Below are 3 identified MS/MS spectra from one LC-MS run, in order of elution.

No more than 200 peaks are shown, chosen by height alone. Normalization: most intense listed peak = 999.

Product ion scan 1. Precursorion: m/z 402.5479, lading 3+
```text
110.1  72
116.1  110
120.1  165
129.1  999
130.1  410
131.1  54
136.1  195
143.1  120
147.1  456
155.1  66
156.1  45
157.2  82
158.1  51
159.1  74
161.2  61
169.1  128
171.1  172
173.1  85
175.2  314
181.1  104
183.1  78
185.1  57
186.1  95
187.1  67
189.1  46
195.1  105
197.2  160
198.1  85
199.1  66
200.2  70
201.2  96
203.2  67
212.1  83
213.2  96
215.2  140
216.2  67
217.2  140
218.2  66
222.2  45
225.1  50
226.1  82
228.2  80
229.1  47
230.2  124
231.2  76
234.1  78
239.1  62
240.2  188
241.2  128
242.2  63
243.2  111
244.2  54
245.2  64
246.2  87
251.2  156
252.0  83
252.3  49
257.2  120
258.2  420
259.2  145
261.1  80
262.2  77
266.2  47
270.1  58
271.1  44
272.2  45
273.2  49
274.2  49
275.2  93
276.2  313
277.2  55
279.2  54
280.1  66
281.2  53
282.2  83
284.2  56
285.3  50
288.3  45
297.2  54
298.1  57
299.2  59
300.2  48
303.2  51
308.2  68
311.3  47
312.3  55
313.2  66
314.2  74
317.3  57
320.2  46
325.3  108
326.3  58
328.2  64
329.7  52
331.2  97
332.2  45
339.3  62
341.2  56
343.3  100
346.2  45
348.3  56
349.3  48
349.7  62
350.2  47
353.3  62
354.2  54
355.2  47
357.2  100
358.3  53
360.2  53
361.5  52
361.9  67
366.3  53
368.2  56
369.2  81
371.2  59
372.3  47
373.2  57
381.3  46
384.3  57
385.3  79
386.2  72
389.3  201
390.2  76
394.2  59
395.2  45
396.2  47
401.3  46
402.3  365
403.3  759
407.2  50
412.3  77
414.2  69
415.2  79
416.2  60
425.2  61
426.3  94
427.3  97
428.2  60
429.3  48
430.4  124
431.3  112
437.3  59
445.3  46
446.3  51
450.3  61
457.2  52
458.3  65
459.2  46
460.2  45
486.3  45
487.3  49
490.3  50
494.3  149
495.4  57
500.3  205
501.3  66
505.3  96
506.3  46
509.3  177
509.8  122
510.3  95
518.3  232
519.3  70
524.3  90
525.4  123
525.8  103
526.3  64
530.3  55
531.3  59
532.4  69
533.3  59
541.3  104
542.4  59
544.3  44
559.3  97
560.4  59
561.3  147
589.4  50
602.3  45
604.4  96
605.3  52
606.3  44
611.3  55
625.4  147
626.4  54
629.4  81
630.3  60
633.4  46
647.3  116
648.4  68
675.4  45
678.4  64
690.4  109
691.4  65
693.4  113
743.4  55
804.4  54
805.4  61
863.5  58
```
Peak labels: 147.1: y(1) +K, 276.2: y(2) +E, 389.3: y(3) +I, 518.3: y(4) +E, 647.3: y(5) +E, 230.2: b(2) +TK, 343.3: b(3) +L, 430.4: b(4) +S, 559.3: b(5) +E, 129.1: y(1)-H2O, 258.2: y(2)-H2O, 500.3: y(4)-H2O, 212.1: b(2)-H2O, 213.2: b(2)-NH3, 325.3: b(3)-H2O, 390.2: y(3) 13C, 519.3: y(4) 13C
Peptide matches:
1) TKLSEEEIEK (99%)
Modifications: none | Calculated mass: 1204.6187 Da | Share of listed intensity explained: 20% | Backbone bonds with an ion: 8 of 9 | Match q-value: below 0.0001 | Residues the ladder does not order: T1-K2

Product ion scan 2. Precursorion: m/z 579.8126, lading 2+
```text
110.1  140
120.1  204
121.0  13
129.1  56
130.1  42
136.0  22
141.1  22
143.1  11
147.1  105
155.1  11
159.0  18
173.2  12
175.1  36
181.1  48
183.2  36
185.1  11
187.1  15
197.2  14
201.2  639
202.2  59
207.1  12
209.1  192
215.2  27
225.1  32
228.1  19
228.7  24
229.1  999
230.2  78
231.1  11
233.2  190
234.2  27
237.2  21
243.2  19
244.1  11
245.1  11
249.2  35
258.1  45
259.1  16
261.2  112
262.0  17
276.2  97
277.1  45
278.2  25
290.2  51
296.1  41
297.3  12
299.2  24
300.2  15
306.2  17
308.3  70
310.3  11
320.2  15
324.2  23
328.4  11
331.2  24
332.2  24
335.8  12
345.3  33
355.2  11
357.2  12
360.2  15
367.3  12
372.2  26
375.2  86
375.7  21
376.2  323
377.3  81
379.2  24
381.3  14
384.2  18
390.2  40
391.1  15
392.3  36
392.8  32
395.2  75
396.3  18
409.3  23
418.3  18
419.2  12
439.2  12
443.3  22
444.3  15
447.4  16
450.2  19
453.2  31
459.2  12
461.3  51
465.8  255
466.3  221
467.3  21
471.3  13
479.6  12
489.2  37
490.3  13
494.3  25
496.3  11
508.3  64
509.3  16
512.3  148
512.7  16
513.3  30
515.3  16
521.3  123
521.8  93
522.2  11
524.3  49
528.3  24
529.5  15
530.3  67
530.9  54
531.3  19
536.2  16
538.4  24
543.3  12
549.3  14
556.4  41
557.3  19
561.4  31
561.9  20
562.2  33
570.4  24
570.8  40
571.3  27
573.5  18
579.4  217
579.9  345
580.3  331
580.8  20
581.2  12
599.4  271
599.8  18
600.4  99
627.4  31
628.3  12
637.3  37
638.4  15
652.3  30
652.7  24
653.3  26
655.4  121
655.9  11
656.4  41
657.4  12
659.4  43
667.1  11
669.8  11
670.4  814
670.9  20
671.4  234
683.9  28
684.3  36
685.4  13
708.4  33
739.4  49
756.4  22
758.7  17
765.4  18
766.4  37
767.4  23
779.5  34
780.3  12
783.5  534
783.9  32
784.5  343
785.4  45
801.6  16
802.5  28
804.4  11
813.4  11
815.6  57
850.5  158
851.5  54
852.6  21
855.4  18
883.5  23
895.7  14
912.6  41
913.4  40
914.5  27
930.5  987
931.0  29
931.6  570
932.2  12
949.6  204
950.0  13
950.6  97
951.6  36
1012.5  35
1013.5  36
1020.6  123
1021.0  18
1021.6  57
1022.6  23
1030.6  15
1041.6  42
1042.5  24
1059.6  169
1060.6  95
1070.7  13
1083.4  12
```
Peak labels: 147.1: y(1) +K, 276.2: y(2) +E, 375.2: y(3) +V, 512.3: y(4) +H, 599.4: y(5) +S, 670.4: y(6) +A, 783.5: y(7) +L, 930.5: y(8) +F, 465.8: y(8) 2+, 1059.6: y(9) +E, 229.1: b(2) +VE, 376.2: b(3) +F, 489.2: b(4) +L, 883.5: b(8), 1012.5: b(9) +E, 129.1: y(1)-H2O, 258.1: y(2)-H2O, 494.3: y(4)-H2O, 912.6: y(8)-H2O, 1041.6: y(9)-H2O, 521.3: y(9)-H2O 2+, 201.2: a(2), 461.3: a(4), 110.1: H immonium, 120.1: F immonium, 377.3: b(3) 13C, 490.3: b(4) 13C, 1060.6: y(9) 13C
Peptide matches:
1) VEFLASHVEK (99%)
Modifications: none | Calculated mass: 1157.6081 Da | Share of listed intensity explained: 46% | Backbone bonds with an ion: 9 of 9 | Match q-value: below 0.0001 | Residues the ladder does not order: none

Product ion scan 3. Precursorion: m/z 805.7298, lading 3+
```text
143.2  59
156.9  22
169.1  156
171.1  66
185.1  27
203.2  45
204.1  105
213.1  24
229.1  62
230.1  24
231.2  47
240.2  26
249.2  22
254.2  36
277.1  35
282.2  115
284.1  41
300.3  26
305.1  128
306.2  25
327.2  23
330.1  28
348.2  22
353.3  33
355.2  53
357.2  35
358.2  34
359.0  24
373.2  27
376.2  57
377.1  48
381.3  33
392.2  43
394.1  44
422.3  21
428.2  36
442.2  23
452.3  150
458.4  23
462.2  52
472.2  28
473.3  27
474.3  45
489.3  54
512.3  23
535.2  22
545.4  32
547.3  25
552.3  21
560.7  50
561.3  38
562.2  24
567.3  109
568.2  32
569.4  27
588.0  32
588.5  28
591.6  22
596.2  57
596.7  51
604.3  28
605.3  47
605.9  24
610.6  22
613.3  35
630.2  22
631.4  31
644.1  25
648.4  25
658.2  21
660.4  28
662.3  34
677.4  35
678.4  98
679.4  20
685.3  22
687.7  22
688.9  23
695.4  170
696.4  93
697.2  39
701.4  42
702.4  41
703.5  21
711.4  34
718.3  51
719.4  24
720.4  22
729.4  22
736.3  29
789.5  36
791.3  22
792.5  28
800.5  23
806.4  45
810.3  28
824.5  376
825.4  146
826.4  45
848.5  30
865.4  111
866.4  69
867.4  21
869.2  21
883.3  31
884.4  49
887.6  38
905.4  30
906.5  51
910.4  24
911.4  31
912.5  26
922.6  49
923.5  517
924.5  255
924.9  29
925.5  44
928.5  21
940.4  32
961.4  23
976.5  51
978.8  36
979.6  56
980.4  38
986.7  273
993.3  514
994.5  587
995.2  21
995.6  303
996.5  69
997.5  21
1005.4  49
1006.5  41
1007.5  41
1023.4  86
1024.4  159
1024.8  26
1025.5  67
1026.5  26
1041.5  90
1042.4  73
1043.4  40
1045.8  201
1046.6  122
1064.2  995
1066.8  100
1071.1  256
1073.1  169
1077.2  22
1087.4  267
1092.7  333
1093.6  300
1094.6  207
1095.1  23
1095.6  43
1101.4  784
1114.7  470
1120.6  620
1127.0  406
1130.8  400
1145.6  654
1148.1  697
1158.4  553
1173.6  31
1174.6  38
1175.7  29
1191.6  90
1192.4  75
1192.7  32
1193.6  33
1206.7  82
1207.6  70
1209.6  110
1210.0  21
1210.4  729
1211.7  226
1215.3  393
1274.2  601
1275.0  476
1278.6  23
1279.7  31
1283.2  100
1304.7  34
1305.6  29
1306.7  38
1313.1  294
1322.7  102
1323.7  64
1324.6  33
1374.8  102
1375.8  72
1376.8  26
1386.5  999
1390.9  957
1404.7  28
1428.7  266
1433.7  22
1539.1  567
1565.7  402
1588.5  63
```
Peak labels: 204.1: y(2) +GK, 305.1: y(3) +T, 452.3: y(4) +F, 567.3: y(5) +D, 695.4: y(6) +Q, 824.5: y(7) +E, 923.5: y(8) +V, 994.5: y(9) +A, 1206.7: y(11) +IV, 1374.8: y(13) +PA, 231.2: b(2) +ET, 394.1: b(3) +Y, 736.3: b(6) +LDN, 940.4: b(8) +FG, 1041.5: b(9) +T, 1209.6: b(11) +PA, 1322.7: b(12) +I, 678.4: y(6)-NH3, 865.4: b(7)-H2O, 1023.4: b(9)-H2O, 1024.4: b(9)-NH3, 1191.6: b(11)-H2O, 568.2: y(5) 13C, 679.4: y(6)-NH3 13C, 696.4: y(6) 13C, 825.4: y(7) 13C, 924.5: y(8) 13C, 1042.4: b(9) 13C, 1192.4: b(11)-H2O 13C, 1207.6: y(11) 13C, 1323.7: b(12) 13C, 1375.8: y(13) 13C
Peptide matches:
1) ETYLDNFGTPAIVAVEQDFTGK (99%)
Modifications: none | Calculated mass: 2414.1642 Da | Share of listed intensity explained: 18% | Backbone bonds with an ion: 15 of 21 | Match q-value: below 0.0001 | Residues the ladder does not order: E1-T2, L4-N6, F7-G8, P10-A11, G21-K22

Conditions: The sample under study is from Nitrosopumilus maritimus SCM1. The study asks how growth temperature and iron availability interact to shape iron requirements and iron use efficiency in the marine ammonia-oxidizing archaeon Nitrosopumilus maritimus SCM1. Cultures were grown at 23, 27 and 32 °C under low-iron (250 nM) and high-iron (1.25 µM) conditions, and whole-cell proteomes were compared. Experimental condition: strain: SCM1; material: whole cells; medium: trace metal clean medium with 1 mM ammonia. The peptides result from digestion with trypsin. Analysis was carried out on Orbitrap Fusion. Fragment tolerance: 0.5 m/z.